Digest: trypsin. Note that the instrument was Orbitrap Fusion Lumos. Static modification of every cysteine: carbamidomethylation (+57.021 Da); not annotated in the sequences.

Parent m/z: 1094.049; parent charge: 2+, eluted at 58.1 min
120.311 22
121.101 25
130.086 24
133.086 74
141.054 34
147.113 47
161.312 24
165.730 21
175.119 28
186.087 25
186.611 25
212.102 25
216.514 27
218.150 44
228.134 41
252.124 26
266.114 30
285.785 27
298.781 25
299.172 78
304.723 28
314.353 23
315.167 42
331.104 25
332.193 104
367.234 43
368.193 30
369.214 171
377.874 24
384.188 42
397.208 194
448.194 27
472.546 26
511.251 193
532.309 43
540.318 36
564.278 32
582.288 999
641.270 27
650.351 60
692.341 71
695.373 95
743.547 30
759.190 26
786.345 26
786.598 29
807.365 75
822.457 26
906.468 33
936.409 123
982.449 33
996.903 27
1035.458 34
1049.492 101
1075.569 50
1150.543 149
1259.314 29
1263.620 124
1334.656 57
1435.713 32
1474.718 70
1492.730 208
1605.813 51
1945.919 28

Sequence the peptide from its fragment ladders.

The precursor, m/z 1094.049 with charge state 2+, has neutral mass 2186.083 Da.

Stepping through the y ions from the C-terminus, beginning from water plus a proton (19.018):
y1 147.113: +128.095 = K
y2 218.150: +71.037 = A
y3 332.193: +114.043 = N
y5 532.309: +200.116 = a gap that may be L/I + S, or T + V (this step gives no order)
y6 692.341: +160.032 = C(+57.02)
y7 807.365: +115.024 = D
y8 936.409: +129.044 = E
y9 1049.492: +113.083 = L/I
y10 1150.543: +101.051 = T
y11 1263.620: +113.077 = L/I
y12 1334.656: +71.036 = A
y13 1435.713: +101.057 = T
y14 1492.730: +57.017 = G
y15 1605.813: +113.083 = L/I
Remainder from the last y ion to MH+: 581.28 = an unassigned stretch

For the b series, read from the N-terminus and start from a proton (1.007):
b 397.208: +396.201 = an unassigned stretch
b 511.251: +114.043 = N
b 582.288: +71.037 = A
b 695.373: +113.085 = L/I

Sequence with mass gaps: [396.201 Da]NALGTALTLEDC[200.116 Da]NAK. Each L may be isoleucine.

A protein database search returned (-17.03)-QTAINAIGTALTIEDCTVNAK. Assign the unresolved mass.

396.201 = (-17.03)-QTAI (calculated 396.201)
200.116 = TV (calculated 200.116)
Its calculated mass is 2186.089 Da, and the precursor gives 2186.083.

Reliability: 0.99
Peak annotations:
147.113: y1 +K
218.150: y2 +A
332.193: y3 +N
532.309: y5 +TV
692.341: y6 +C
807.365: y7 +D
936.409: y8 +E
1049.492: y9 +I
1150.543: y10 +T
1263.620: y11 +L
1334.656: y12 +A
1435.713: y13 +T
1492.730: y14 +G
1605.813: y15 +I
397.208: b4
511.251: b5 +N
582.288: b6 +A
695.373: b7 +I
130.086: y1-NH3
315.167: y3-NH3
1474.718: y14-H2O
266.114: b3-H2O
564.278: b6-H2O
906.468: b10-H2O
369.214: a4
186.087: internal-NA
228.134: internal-IN
299.172: internal-AIN